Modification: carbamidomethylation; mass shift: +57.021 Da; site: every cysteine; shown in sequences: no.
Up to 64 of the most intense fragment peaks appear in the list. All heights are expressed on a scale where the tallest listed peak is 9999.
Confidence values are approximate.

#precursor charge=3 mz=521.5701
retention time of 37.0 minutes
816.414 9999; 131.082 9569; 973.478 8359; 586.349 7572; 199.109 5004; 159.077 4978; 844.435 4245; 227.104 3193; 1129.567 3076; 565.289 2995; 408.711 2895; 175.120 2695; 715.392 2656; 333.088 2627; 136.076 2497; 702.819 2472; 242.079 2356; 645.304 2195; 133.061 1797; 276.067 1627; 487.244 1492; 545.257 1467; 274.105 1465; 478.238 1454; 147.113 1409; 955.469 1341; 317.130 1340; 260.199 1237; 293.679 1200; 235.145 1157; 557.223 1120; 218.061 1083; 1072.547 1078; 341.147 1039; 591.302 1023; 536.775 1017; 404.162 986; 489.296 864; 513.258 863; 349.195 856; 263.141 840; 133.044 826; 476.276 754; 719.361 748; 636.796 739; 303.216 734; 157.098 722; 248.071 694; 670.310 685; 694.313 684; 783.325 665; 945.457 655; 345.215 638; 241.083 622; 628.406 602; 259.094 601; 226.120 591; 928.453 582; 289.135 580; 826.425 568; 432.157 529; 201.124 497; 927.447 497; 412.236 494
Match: SADCGVEEEPWKR
Probability correct: 99%
Modified residues: only the fixed ones
Mass error: +3.4 ppm
Cleavages seen: 11 of 12
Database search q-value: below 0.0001
Order not shown by the fragments: S1-A2
Fragment matches: 131.082 -> a2+ | 133.044 -> Imm-C(cam) | 157.098 -> int. GV | 159.077 -> b2+ | 175.120 -> y1+ | 199.109 -> int. EP-CO | 218.061 -> int. CG | 227.104 -> int. EP | 241.083 -> int. EE-H2O | 248.071 -> int. DC-CO | 259.094 -> int. EE | 274.105 -> b3+ | 276.067 -> int. DC | 293.679 -> y4++ | 303.216 -> y2+ | 317.130 -> int. CGV | 333.088 -> int. DCG | 349.195 -> y5-H2O++ | 412.236 -> int. PWK | 432.157 -> int. DCGV | 478.238 -> y7-H2O++ | 487.244 -> y7++ | 489.296 -> y3+ | 536.775 -> y8++ | 565.289 -> y9++ | 586.349 -> y4+ | 636.796 -> y10-NH3++ | 645.304 -> y10++ | 702.819 -> y11++ | 715.392 -> y5+ | 826.425 -> y6-H2O+ | 844.435 -> y6+ | 955.469 -> y7-H2O+ | 973.478 -> y7+ | 1072.547 -> y8+ | 1129.567 -> y9+

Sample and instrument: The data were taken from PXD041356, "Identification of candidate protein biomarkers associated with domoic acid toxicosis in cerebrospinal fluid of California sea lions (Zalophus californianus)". The material is from Zalophus californianus. Peptides were produced with trypsin as the protease. Instrument: Orbitrap Fusion Lumos.